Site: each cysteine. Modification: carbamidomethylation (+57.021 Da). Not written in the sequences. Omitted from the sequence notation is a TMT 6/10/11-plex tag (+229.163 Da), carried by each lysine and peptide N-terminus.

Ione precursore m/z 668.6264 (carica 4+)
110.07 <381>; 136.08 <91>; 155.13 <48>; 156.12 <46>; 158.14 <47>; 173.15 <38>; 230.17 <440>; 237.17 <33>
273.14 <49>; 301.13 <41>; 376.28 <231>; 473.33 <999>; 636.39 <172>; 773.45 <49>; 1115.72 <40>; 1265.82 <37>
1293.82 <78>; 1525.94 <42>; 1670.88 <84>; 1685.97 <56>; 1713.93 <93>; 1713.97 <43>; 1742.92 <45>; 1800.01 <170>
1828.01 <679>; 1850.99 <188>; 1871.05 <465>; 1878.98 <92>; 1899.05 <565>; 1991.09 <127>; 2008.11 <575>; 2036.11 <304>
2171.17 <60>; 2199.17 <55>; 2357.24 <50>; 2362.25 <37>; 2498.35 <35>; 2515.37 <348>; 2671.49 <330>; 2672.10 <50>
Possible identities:
- GYEKKPYCNAHYPK (0.99)
PTMs: only the fixed ones
Molecular formula: C112[13C]16H195N25[15N]4O30S
Explained intensity: 81%
Bonds covered: 7 of 13
Measured neutral mass: 2670.476 Da
Residues the ladder does not order: G1-K5, P6-C8
Labelled peaks:
110.07: H immonium
136.08: Y immonium
230.17: tag ion
237.17: y_2(2+)
273.14: internal HY-CO
301.13: internal HY
376.28: y_1
473.33: y_2
636.39: y_3
773.45: y_4
1265.82: a_5
1293.82: b_5
1685.97: a_8
1713.97: b_8
1800.01: a_9
1828.01: b_9
1871.05: a_10
1899.05: b_10
2008.11: a_11
2036.11: b_11
2171.17: a_12
2199.17: b_12
2671.49: precursor

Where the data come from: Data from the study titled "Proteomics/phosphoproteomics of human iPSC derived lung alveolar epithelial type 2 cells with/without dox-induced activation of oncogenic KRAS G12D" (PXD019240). Origin (species): Homo sapiens. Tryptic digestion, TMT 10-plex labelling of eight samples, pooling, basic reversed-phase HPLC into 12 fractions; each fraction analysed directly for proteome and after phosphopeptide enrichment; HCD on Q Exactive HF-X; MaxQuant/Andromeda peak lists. Conditions of this sample: strain: iPSC line with NKX2-1 GFP and SFTPC tdTomato reporters; material: iPSC-derived alveolar epithelial type 2 cells; genotype: doxycycline-inducible KRAS G12D in AAVS1; extract: whole proteome; tmt mix: doxycycline vs vehicle. Proteins were proteolysed with trypsin. Tandem mass spectra were obtained on Q Exactive HF-X. Where isotope peaks gave a fragment's charge, it was converted to its singly charged m/z.